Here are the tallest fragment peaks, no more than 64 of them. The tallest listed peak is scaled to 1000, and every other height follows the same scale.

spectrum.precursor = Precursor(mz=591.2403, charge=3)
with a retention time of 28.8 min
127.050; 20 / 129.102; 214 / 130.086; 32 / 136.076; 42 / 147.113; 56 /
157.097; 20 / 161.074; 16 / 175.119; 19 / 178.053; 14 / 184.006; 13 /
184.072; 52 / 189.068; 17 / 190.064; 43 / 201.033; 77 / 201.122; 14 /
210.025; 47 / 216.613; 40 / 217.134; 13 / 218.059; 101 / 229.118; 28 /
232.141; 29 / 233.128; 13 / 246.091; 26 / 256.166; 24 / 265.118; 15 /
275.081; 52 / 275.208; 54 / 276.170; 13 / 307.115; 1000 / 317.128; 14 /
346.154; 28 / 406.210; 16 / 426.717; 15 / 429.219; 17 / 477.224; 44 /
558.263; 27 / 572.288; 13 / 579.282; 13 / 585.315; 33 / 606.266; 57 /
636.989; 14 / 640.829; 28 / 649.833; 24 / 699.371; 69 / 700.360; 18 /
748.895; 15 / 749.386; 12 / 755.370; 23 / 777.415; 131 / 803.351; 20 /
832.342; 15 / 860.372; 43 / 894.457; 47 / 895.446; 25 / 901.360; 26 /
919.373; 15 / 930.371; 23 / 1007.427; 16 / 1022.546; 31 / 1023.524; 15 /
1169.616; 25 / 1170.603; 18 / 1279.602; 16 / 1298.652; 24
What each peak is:
175.12 y1
232.14 y2
477.22 y4
606.27 y5
189.07 b2
246.09 b3
346.15 y3-NH3
161.07 a2
Ranking:
1. MGGMEGPFGGGM(+57.02)ENMGR: very low, 15%
2. MGGM(+57.02)EGPFGGGMENMGR: very low, 10%
3. (+57.02)-MGGMEGPFGGGMENMGR: very low, 5%
Precursor neutral mass: 1770.699 Da

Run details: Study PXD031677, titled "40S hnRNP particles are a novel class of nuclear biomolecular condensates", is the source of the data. The material is from Homo sapiens. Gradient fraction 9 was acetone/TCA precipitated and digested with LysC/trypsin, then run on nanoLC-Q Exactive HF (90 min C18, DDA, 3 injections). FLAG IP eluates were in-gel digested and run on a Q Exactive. The sample was digested using trypsin.